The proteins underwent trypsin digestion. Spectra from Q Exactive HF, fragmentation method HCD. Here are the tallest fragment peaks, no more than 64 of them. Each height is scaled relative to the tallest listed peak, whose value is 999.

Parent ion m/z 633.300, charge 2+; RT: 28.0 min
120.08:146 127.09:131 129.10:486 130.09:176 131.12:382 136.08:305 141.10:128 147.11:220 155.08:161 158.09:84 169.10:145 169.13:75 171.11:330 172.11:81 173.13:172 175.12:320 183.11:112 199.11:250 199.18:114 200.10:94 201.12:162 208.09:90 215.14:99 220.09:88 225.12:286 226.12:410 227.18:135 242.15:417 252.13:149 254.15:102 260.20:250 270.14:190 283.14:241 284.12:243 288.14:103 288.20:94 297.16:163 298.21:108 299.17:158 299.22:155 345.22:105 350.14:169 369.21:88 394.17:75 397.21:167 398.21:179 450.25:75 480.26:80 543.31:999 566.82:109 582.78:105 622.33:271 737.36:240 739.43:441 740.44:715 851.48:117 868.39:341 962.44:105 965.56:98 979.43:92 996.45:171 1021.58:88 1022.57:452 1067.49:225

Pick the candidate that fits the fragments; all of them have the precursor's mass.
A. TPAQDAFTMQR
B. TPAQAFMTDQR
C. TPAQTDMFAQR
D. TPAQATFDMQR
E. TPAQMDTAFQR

E
Looking at matched b and y ions, we get 8 for A, 8 for B, 8 for C, 8 for D and 11 for E.

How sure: 99%
Fragment matches:
175.12,y1
450.25,y3
622.33,y5
737.36,y6
868.39,y7
996.45,y8
1067.49,y9
582.78,y10²⁺
199.11,b2
270.14,b3
398.21,b4
158.09,y1-NH3
979.43,y8-NH3
252.13,b3-H2O
171.11,a2
242.15,a3
297.16,internal-PAQ
120.08,immonium F